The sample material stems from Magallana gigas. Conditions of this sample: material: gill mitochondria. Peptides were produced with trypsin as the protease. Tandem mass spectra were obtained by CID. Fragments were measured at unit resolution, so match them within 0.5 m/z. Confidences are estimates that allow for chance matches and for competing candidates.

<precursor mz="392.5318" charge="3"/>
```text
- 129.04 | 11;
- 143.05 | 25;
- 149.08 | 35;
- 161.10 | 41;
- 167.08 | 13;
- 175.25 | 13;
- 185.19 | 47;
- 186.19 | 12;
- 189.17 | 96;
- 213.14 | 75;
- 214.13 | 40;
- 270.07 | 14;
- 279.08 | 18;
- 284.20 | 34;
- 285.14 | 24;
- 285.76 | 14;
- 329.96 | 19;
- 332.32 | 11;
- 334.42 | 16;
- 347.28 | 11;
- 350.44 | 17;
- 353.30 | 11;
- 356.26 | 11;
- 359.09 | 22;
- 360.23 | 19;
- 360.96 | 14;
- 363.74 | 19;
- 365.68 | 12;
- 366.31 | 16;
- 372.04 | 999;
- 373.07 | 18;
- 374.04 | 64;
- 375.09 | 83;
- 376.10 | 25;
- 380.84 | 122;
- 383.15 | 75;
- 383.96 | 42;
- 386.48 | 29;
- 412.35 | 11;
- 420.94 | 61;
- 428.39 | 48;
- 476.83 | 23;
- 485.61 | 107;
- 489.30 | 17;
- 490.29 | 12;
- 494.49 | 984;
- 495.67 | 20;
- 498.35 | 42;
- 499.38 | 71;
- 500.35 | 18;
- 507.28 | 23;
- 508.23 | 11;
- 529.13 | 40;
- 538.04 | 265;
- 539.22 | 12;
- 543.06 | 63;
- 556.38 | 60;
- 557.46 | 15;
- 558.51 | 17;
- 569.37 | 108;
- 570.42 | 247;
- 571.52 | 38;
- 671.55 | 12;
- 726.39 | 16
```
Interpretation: TSFNGLQGHSK
Confidence: 99%
Also possible: -
Formula: C50H78N16O17; Theoretical neutral mass: 1174.5731 Da; Mass error: +0.4 ppm; Matched intensity: 40%; Cleavages seen: 6 of 10; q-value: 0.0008; Precursor neutral mass: 1174.574 Da
Peak assignments: y(9)(2+) = 494.49, y(10)(2+) = 538.04, y(9)-H2O(2+) = 485.61, b(2) = 189.17, b(7)(2+) = 375.09, y(8)(2+) = 420.94, y(5) = 556.38, y(4) = 428.39, a(2) = 161.10, b(5) = 507.28, y(5) M+1 = 557.46